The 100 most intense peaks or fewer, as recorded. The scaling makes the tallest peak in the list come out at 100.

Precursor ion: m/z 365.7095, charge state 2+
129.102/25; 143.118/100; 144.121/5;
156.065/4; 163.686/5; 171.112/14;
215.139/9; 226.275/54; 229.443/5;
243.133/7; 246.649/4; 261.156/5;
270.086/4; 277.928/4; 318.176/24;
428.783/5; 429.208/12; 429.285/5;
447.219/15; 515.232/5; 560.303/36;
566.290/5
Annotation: 261.16: y(2) +NK, 318.18: y(3) +G, 447.22: y(4) +E, 560.30: y(5) +L, 171.11: b(2) +GI, 129.10: y(1)-H2O, 429.21: y(4)-H2O, 566.29: b(6)-H2O, 143.12: a(2), 215.14: int LE-CO, 243.13: int LE, 144.12: a(2) isotope
Best hit: GILEGNK
Reliability: very strong, 99%
Not ruled out: n/a
Formula: C31H55N9O11
Mass error: +3.2 ppm
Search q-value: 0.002
Neutral mass: 729.404 Da
Residues whose order the peaks leave open: G1-I2, N6-K7

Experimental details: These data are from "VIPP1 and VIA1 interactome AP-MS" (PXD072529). The study's record names Synechocystis sp. PCC 6803 and Chlamydomonas reinhardtii. Recorded for this sample: extract: co-immunoprecipitation eluate, in-gel trypsin digest. The sample was digested using trypsin. Fragmentation was done with HCD.